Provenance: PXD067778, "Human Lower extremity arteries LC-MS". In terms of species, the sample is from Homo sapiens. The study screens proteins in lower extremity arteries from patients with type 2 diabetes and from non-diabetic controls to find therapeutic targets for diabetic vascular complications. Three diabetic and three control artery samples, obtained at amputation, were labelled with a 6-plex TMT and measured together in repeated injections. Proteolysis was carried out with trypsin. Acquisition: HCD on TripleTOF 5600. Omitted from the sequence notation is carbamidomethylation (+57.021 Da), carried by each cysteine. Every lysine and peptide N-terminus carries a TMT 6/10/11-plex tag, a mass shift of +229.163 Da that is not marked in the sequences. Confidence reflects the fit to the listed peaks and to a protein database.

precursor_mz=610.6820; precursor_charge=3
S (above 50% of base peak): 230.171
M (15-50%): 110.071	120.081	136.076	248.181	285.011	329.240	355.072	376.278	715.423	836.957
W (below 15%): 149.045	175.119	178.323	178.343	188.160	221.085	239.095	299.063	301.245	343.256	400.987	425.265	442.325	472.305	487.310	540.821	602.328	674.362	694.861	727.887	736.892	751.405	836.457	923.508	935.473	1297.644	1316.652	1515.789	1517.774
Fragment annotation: no assignments
Sequence: no confident match